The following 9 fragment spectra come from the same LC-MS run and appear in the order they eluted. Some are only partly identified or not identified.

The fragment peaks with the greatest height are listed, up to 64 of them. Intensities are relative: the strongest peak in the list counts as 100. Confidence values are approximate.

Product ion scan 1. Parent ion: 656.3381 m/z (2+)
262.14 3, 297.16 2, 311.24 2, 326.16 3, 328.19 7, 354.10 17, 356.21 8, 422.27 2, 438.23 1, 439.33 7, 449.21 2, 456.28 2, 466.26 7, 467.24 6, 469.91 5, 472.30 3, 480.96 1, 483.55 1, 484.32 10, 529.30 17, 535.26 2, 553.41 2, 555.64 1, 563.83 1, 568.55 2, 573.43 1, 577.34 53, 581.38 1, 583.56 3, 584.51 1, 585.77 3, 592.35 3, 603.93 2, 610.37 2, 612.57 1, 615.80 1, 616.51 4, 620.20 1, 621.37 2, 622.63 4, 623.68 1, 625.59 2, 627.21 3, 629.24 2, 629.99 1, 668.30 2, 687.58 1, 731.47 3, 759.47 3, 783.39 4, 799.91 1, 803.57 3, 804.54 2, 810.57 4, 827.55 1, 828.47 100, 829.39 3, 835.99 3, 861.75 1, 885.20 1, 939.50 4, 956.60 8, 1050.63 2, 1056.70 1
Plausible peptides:
1) GAGGLQPSN[Deamidated]GPISR [very strong]
Fragment annotation:
262.14 3 <y2>, 297.16 2 <none>, 311.24 2 <none>, 326.16 3 <none>, 328.19 7 <a5>, 354.10 17 <none>, 356.21 8 <b5>, 422.27 2 <none>, 438.23 1 <none>, 439.33 7 <none>, 449.21 2 <none>, 456.28 2 <a6>, 466.26 7 <b6-H2O>, 467.24 6 <none>, 469.91 5 <none>, 472.30 3 <y4>, 480.96 1 <none>, 483.55 1 <none>, 484.32 10 <b6>, 529.30 17 <y5>, 535.26 2 <none>, 553.41 2 <none>, 555.64 1 <none>, 563.83 1 <none>, 568.55 2 <none>, 573.43 1 <none>, 577.34 53 <none>, 581.38 1 <none>, 583.56 3 <none>, 584.51 1 <none>, 585.77 3 <none>, 592.35 3 <y12++>, 603.93 2 <none>, 610.37 2 <none>, 612.57 1 <none>, 615.80 1 <none>, 616.51 4 <none>, 620.20 1 <none>, 621.37 2 <none>, 622.63 4 <none>, 623.68 1 <none>, 625.59 2 <none>, 627.21 3 <none>, 629.24 2 <none>, 629.99 1 <none>, 668.30 2 <none>, 687.58 1 <none>, 731.47 3 <y7>, 759.47 3 <none>, 783.39 4 <b9>, 799.91 1 <none>, 803.57 3 <none>, 804.54 2 <none>, 810.57 4 <y8-H2O>, 827.55 1 <none>, 828.47 100 <y8>, 829.39 3 <y8 isotope>, 835.99 3 <none>, 861.75 1 <none>, 885.20 1 <none>, 939.50 4 <y9-NH3>, 956.60 8 <y9>, 1050.63 2 <none>, 1056.70 1 <none>

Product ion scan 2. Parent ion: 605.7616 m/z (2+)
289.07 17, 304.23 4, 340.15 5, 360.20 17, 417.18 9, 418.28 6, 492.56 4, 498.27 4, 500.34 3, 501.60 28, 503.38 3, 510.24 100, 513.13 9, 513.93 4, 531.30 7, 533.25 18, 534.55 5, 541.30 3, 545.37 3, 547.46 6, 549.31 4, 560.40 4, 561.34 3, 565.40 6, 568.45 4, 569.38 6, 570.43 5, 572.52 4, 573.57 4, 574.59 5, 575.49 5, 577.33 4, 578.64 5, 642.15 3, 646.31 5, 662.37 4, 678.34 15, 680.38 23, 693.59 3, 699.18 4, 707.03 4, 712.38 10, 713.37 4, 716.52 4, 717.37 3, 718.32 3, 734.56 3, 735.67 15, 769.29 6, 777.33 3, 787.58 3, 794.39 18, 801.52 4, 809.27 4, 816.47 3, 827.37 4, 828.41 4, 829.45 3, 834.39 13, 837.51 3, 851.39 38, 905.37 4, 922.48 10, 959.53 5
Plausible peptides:
1) [Formyl]-YPAGNFDNER [strong]
Fragment annotation:
289.07 17 <b2>, 304.23 4 <y2>, 340.15 5 <none>, 360.20 17 <b3>, 417.18 9 <b4>, 418.28 6 <y3>, 492.56 4 <none>, 498.27 4 <none>, 500.34 3 <none>, 501.60 28 <none>, 503.38 3 <none>, 510.24 100 <y9++>, 513.13 9 <none>, 513.93 4 <none>, 531.30 7 <b5>, 533.25 18 <y4>, 534.55 5 <none>, 541.30 3 <none>, 545.37 3 <none>, 547.46 6 <none>, 549.31 4 <none>, 560.40 4 <none>, 561.34 3 <none>, 565.40 6 <none>, 568.45 4 <none>, 569.38 6 <none>, 570.43 5 <none>, 572.52 4 <none>, 573.57 4 <none>, 574.59 5 <none>, 575.49 5 <none>, 577.33 4 <none>, 578.64 5 <none>, 642.15 3 <none>, 646.31 5 <none>, 662.37 4 <y5-H2O>, 678.34 15 <b6>, 680.38 23 <y5>, 693.59 3 <none>, 699.18 4 <none>, 707.03 4 <none>, 712.38 10 <none>, 713.37 4 <none>, 716.52 4 <none>, 717.37 3 <none>, 718.32 3 <none>, 734.56 3 <none>, 735.67 15 <none>, 769.29 6 <none>, 777.33 3 <y6-NH3>, 787.58 3 <none>, 794.39 18 <y6>, 801.52 4 <none>, 809.27 4 <none>, 816.47 3 <none>, 827.37 4 <none>, 828.41 4 <none>, 829.45 3 <none>, 834.39 13 <y7-NH3>, 837.51 3 <none>, 851.39 38 <y7>, 905.37 4 <y8-NH3>, 922.48 10 <y8>, 959.53 5 <none>

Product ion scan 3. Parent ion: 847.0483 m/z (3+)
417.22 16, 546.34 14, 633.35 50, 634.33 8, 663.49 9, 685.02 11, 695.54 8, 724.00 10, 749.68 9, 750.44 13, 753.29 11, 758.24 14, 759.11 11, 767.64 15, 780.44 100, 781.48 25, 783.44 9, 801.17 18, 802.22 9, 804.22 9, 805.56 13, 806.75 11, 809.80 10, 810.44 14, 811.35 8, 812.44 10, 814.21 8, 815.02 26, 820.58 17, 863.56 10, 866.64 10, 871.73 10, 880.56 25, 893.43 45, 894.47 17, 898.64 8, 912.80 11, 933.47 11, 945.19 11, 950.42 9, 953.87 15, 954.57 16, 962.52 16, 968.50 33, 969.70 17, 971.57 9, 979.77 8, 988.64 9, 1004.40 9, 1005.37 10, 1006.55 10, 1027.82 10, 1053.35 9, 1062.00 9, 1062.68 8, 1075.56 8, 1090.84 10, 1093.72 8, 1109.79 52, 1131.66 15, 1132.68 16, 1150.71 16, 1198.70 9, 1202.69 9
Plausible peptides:
1) FC[Propionamide]SEEEHPMEVGSLLFSEGGAGR [moderate]
Fragment annotation:
417.22 16 <y5>, 546.34 14 <y6>, 633.35 50 <y7>, 634.33 8 <y7 isotope>, 663.49 9 <none>, 685.02 11 <none>, 695.54 8 <b11++>, 724.00 10 <b12++>, 749.68 9 <none>, 750.44 13 <none>, 753.29 11 <none>, 758.24 14 <none>, 759.11 11 <none>, 767.64 15 <b13++>, 780.44 100 <y8>, 781.48 25 <y8 isotope>, 783.44 9 <none>, 801.17 18 <none>, 802.22 9 <none>, 804.22 9 <y16++>, 805.56 13 <none>, 806.75 11 <none>, 809.80 10 <none>, 810.44 14 <none>, 811.35 8 <none>, 812.44 10 <none>, 814.21 8 <none>, 815.02 26 <b14-H2O++>, 820.58 17 <none>, 863.56 10 <none>, 866.64 10 <none>, 871.73 10 <none>, 880.56 25 <b15++>, 893.43 45 <y9>, 894.47 17 <y9 isotope>, 898.64 8 <none>, 912.80 11 <none>, 933.47 11 <b7>, 945.19 11 <none>, 950.42 9 <none>, 953.87 15 <none>, 954.57 16 <none>, 962.52 16 <none>, 968.50 33 <none>, 969.70 17 <none>, 971.57 9 <none>, 979.77 8 <none>, 988.64 9 <b17-H2O++ or y10-H2O>, 1004.40 9 <none>, 1005.37 10 <none>, 1006.55 10 <y10>, 1027.82 10 <none>, 1053.35 9 <none>, 1062.00 9 <b18++>, 1062.68 8 <none>, 1075.56 8 <y11-H2O>, 1090.84 10 <none>, 1093.72 8 <none>, 1109.79 52 <y21++>, 1131.66 15 <none>, 1132.68 16 <none>, 1150.71 16 <y12>, 1198.70 9 <none>, 1202.69 9 <none>

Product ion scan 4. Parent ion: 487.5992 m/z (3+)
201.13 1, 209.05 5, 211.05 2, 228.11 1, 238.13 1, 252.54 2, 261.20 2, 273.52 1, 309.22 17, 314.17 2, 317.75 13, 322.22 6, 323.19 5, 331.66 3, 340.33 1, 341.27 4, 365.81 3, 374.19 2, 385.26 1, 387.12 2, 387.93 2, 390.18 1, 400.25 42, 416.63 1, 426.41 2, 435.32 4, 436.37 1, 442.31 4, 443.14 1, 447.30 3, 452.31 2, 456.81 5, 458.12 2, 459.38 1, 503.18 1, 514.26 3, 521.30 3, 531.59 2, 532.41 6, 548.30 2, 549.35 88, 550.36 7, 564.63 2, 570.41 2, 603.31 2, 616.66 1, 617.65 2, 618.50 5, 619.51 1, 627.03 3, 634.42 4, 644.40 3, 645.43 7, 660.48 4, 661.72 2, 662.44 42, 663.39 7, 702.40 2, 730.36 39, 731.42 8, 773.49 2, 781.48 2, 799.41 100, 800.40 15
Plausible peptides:
1) AHLLNIPS[Dehydrated]WNWK [strong]
Fragment annotation:
201.13 1 <none>, 209.05 5 <b2>, 211.05 2 <none>, 228.11 1 <none>, 238.13 1 <none>, 252.54 2 <none>, 261.20 2 <none>, 273.52 1 <none>, 309.22 17 <none>, 314.17 2 <none>, 317.75 13 <none>, 322.22 6 <b3>, 323.19 5 <none>, 331.66 3 <none>, 340.33 1 <none>, 341.27 4 <none>, 365.81 3 <none>, 374.19 2 <none>, 385.26 1 <none>, 387.12 2 <none>, 387.93 2 <none>, 390.18 1 <none>, 400.25 42 <y6++>, 416.63 1 <none>, 426.41 2 <none>, 435.32 4 <b4>, 436.37 1 <b4 isotope>, 442.31 4 <none>, 443.14 1 <none>, 447.30 3 <y3>, 452.31 2 <none>, 456.81 5 <y7++>, 458.12 2 <none>, 459.38 1 <none>, 503.18 1 <none>, 514.26 3 <none>, 521.30 3 <none>, 531.59 2 <none>, 532.41 6 <b5-NH3>, 548.30 2 <none>, 549.35 88 <b5>, 550.36 7 <b5 isotope>, 564.63 2 <none>, 570.41 2 <none>, 603.31 2 <none>, 616.66 1 <none>, 617.65 2 <none>, 618.50 5 <none>, 619.51 1 <none>, 627.03 3 <y10++>, 634.42 4 <none>, 644.40 3 <b6-H2O>, 645.43 7 <b6-NH3>, 660.48 4 <none>, 661.72 2 <none>, 662.44 42 <b6>, 663.39 7 <b6 isotope>, 702.40 2 <y5>, 730.36 39 <none>, 731.42 8 <none>, 773.49 2 <none>, 781.48 2 <none>, 799.41 100 <y6>, 800.40 15 <y6 isotope>

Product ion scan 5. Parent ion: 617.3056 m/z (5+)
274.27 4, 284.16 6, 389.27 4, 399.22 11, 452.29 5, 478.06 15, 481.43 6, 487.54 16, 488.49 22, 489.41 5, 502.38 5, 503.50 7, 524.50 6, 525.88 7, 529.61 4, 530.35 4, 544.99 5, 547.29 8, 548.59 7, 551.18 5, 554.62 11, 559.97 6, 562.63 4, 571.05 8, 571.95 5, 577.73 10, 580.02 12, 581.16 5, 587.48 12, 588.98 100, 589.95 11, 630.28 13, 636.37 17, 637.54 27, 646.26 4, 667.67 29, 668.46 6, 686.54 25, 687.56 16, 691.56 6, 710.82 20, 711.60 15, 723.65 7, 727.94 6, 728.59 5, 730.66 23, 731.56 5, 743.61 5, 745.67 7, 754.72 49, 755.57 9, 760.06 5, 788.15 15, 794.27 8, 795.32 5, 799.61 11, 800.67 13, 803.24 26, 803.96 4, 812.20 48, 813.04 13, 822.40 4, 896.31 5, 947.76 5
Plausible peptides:
1) KKN[Deamidated]PFEESSEPWDSSMNLFSKPIEVR [very weak]
2) KKNPFEESSEPWDSSMNLFSKPIEVR picked at isotope +1 [very weak]
3) KKNPFEESSEPWDSSMN[Deamidated]LFSKPIEVR [very weak]
Fragment annotation (top candidate):
274.27 4 <y2>, 284.16 6 <none>, 389.27 4 <none>, 399.22 11 <none>, 452.29 5 <b4-NH3>, 478.06 15 <none>, 481.43 6 <none>, 487.54 16 <none>, 488.49 22 <y8++>, 489.41 5 <none>, 502.38 5 <none>, 503.50 7 <none>, 524.50 6 <none>, 525.88 7 <none>, 529.61 4 <none>, 530.35 4 <none>, 544.99 5 <none>, 547.29 8 <none>, 548.59 7 <none>, 551.18 5 <none>, 554.62 11 <none>, 559.97 6 <none>, 562.63 4 <none>, 571.05 8 <none>, 571.95 5 <none>, 577.73 10 <none>, 580.02 12 <none>, 581.16 5 <none>, 587.48 12 <none>, 588.98 100 <b10++>, 589.95 11 <none>, 630.28 13 <none>, 636.37 17 <y16+++>, 637.54 27 <none>, 646.26 4 <none>, 667.67 29 <y11++>, 668.46 6 <none>, 686.54 25 <none>, 687.56 16 <none>, 691.56 6 <none>, 710.82 20 <y12++>, 711.60 15 <none>, 723.65 7 <none>, 727.94 6 <none>, 728.59 5 <none>, 730.66 23 <none>, 731.56 5 <none>, 743.61 5 <none>, 745.67 7 <none>, 754.72 49 <y13++>, 755.57 9 <none>, 760.06 5 <none>, 788.15 15 <b13++>, 794.27 8 <none>, 795.32 5 <none>, 799.61 11 <none>, 800.67 13 <none>, 803.24 26 <none>, 803.96 4 <none>, 812.20 48 <y14++>, 813.04 13 <none>, 822.40 4 <none>, 896.31 5 <none>, 947.76 5 <none>

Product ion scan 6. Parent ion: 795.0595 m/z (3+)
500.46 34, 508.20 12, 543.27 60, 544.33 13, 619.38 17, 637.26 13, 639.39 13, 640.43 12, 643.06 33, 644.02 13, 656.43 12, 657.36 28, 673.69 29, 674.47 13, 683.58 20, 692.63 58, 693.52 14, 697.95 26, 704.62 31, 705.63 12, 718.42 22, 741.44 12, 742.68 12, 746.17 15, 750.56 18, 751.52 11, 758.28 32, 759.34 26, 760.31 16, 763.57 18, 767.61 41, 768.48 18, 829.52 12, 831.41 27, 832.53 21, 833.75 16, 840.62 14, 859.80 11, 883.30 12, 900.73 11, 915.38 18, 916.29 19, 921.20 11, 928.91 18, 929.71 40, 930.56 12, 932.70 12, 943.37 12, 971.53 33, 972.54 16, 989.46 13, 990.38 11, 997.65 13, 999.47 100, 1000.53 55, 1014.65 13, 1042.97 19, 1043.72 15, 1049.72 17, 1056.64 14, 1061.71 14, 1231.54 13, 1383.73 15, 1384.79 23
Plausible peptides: no reliable match

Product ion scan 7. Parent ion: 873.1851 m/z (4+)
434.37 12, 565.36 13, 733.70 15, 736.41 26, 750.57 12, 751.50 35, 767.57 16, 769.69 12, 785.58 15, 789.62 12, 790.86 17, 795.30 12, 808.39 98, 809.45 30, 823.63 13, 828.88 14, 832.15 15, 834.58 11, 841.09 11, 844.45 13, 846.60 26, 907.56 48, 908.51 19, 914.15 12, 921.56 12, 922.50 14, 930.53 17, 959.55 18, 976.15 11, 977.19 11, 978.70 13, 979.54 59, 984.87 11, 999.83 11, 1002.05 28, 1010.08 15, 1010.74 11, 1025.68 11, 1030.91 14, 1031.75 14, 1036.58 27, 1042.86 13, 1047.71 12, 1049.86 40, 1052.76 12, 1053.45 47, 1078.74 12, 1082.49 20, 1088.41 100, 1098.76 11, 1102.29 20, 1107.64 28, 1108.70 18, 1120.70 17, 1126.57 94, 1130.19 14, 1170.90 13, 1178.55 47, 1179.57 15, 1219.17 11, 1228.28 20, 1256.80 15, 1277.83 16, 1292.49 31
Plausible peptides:
1) INN[Deamidated]GSSQADGTLKPVDEKEEVVAAEVGWMTSVK [moderate]
2) IN[Deamidated]NGSSQADGTLKPVDEKEEVVAAEVGWMTSVK [very weak]
3) INNGSSQADGTLKPVDEKEEVVAAEVGWMTSVK picked at isotope +1 [very weak]
4) INNGSSQ[Deamidated]ADGTLKPVDEKEEVVAAEVGWMTSVK [very weak]
Fragment annotation (top candidate):
434.37 12 <y4>, 565.36 13 <y5>, 733.70 15 <none>, 736.41 26 <none>, 750.57 12 <none>, 751.50 35 <y6>, 767.57 16 <none>, 769.69 12 <none>, 785.58 15 <none>, 789.62 12 <none>, 790.86 17 <none>, 795.30 12 <none>, 808.39 98 <y7>, 809.45 30 <y7 isotope>, 823.63 13 <none>, 828.88 14 <none>, 832.15 15 <none>, 834.58 11 <none>, 841.09 11 <none>, 844.45 13 <none>, 846.60 26 <none>, 907.56 48 <y8>, 908.51 19 <y8 isotope>, 914.15 12 <none>, 921.56 12 <none>, 922.50 14 <none>, 930.53 17 <none>, 959.55 18 <none>, 976.15 11 <none>, 977.19 11 <none>, 978.70 13 <none>, 979.54 59 <none>, 984.87 11 <none>, 999.83 11 <none>, 1002.05 28 <none>, 1010.08 15 <none>, 1010.74 11 <none>, 1025.68 11 <none>, 1030.91 14 <none>, 1031.75 14 <none>, 1036.58 27 <y9>, 1042.86 13 <none>, 1047.71 12 <none>, 1049.86 40 <y30+++>, 1052.76 12 <none>, 1053.45 47 <y19++ or b30+++>, 1078.74 12 <none>, 1082.49 20 <none>, 1088.41 100 <y31+++>, 1098.76 11 <none>, 1102.29 20 <y20++>, 1107.64 28 <y10>, 1108.70 18 <y10 isotope>, 1120.70 17 <none>, 1126.57 94 <y32+++>, 1130.19 14 <none>, 1170.90 13 <none>, 1178.55 47 <y11>, 1179.57 15 <y11 isotope>, 1219.17 11 <none>, 1228.28 20 <none>, 1256.80 15 <none>, 1277.83 16 <y12>, 1292.49 31 <b25++>

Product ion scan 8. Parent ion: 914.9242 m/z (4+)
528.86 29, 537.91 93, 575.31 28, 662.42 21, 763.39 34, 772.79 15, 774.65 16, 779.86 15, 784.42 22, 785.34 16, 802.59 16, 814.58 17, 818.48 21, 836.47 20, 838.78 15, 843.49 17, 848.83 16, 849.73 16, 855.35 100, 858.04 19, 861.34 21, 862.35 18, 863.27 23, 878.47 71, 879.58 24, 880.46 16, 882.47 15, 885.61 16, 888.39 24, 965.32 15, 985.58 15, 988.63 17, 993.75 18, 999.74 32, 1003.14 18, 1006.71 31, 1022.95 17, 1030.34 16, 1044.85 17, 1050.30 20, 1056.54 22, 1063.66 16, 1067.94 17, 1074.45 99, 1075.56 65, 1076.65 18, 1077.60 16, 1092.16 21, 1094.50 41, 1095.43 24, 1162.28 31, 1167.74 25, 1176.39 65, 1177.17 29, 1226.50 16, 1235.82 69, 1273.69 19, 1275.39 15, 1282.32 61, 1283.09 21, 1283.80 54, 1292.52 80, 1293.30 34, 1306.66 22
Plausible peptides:
1) TATM[Oxidation]LC[Carbamidomethyl]AASGNPDPEITWFKDFLPVDTSNNN[Deamidated]GR [moderate]
2) TATM[Oxidation]LC[Carbamidomethyl]AASGNPDPEITWFKDFLPVDTSNN[Deamidated]NGR [very weak]
3) TATM[Oxidation]LC[Carbamidomethyl]AASGNPDPEITWFKDFLPVDTSN[Deamidated]NNGR [very weak]
Positional isomers that this scan does not fully resolve.
Fragment annotation (top candidate):
528.86 29 <none>, 537.91 93 <y10++>, 575.31 28 <y5>, 662.42 21 <y6>, 763.39 34 <y7>, 772.79 15 <none>, 774.65 16 <none>, 779.86 15 <none>, 784.42 22 <none>, 785.34 16 <none>, 802.59 16 <none>, 814.58 17 <b16-H2O++>, 818.48 21 <none>, 836.47 20 <b8>, 838.78 15 <none>, 843.49 17 <none>, 848.83 16 <none>, 849.73 16 <none>, 855.35 100 <y22+++>, 858.04 19 <none>, 861.34 21 <y8-NH3>, 862.35 18 <none>, 863.27 23 <none>, 878.47 71 <y8>, 879.58 24 <y8 isotope>, 880.46 16 <none>, 882.47 15 <none>, 885.61 16 <none>, 888.39 24 <none>, 965.32 15 <none>, 985.58 15 <none>, 988.63 17 <none>, 993.75 18 <none>, 999.74 32 <none>, 1003.14 18 <none>, 1006.71 31 <y17++>, 1022.95 17 <none>, 1030.34 16 <none>, 1044.85 17 <none>, 1050.30 20 <none>, 1056.54 22 <y10-H2O>, 1063.66 16 <none>, 1067.94 17 <none>, 1074.45 99 <y10>, 1075.56 65 <y10 isotope>, 1076.65 18 <none>, 1077.60 16 <none>, 1092.16 21 <none>, 1094.50 41 <b11>, 1095.43 24 <b11 isotope>, 1162.28 31 <b21++ or y31+++>, 1167.74 25 <none>, 1176.39 65 <y20++>, 1177.17 29 <none>, 1226.50 16 <none>, 1235.82 69 <b22++>, 1273.69 19 <none>, 1275.39 15 <none>, 1282.32 61 <y22++>, 1283.09 21 <none>, 1283.80 54 <none>, 1292.52 80 <b23++>, 1293.30 34 <none>, 1306.66 22 <b13>

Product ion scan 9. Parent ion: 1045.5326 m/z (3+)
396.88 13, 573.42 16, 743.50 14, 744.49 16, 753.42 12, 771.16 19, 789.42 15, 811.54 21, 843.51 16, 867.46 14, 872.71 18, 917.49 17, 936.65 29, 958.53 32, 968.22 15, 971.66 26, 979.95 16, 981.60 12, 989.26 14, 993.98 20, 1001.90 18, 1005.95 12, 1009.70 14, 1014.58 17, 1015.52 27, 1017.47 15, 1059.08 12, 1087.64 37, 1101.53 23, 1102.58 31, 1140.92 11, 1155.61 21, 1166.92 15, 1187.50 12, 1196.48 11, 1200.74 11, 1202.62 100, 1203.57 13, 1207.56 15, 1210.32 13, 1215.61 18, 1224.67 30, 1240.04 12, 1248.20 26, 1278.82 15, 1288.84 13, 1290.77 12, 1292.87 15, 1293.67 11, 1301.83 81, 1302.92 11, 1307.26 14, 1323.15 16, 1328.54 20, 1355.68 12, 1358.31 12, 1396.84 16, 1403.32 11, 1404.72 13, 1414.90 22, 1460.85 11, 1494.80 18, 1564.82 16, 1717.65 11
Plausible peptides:
1) VN[Deamidated]NEGEGDPFYEVLGIVTLEDVIEEIIK [weak]
2) VNN[Deamidated]EGEGDPFYEVLGIVTLEDVIEEIIK [very weak]
Positional isomers that this scan does not fully resolve.
Fragment annotation (top candidate):
396.88 13 <none>, 573.42 16 <none>, 743.50 14 <none>, 744.49 16 <y6>, 753.42 12 <none>, 771.16 19 <none>, 789.42 15 <none>, 811.54 21 <b15++>, 843.51 16 <y7>, 867.46 14 <none>, 872.71 18 <none>, 917.49 17 <b17++>, 936.65 29 <none>, 958.53 32 <y8>, 968.22 15 <b18++>, 971.66 26 <none>, 979.95 16 <none>, 981.60 12 <none>, 989.26 14 <none>, 993.98 20 <none>, 1001.90 18 <none>, 1005.95 12 <none>, 1009.70 14 <none>, 1014.58 17 <none>, 1015.52 27 <b19-H2O++>, 1017.47 15 <none>, 1059.08 12 <none>, 1087.64 37 <y9>, 1101.53 23 <none>, 1102.58 31 <y19-H2O++>, 1140.92 11 <none>, 1155.61 21 <none>, 1166.92 15 <none>, 1187.50 12 <none>, 1196.48 11 <b22++>, 1200.74 11 <y10>, 1202.62 100 <none>, 1203.57 13 <none>, 1207.56 15 <none>, 1210.32 13 <none>, 1215.61 18 <none>, 1224.67 30 <none>, 1240.04 12 <none>, 1248.20 26 <none>, 1278.82 15 <none>, 1288.84 13 <none>, 1290.77 12 <none>, 1292.87 15 <none>, 1293.67 11 <none>, 1301.83 81 <y11>, 1302.92 11 <y11 isotope>, 1307.26 14 <none>, 1323.15 16 <none>, 1328.54 20 <none>, 1355.68 12 <none>, 1358.31 12 <none>, 1396.84 16 <none>, 1403.32 11 <none>, 1404.72 13 <none>, 1414.90 22 <none>, 1460.85 11 <y26++>, 1494.80 18 <b27++>, 1564.82 16 <b14>, 1717.65 11 <none>

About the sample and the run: Species in the dataset: Mus musculus and Rattus norvegicus. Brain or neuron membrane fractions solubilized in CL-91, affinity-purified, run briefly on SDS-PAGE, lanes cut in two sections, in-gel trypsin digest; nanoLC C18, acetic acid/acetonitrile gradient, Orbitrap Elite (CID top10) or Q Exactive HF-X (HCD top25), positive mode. The sample: material: brain membrane fraction; treatment: affinity purification with anti-NRX1-3; method: Orbitrap Elite, CID top10. The sample was digested using trypsin. Fragmentation method: CID. Fragment m/z values are accurate only to about 0.5.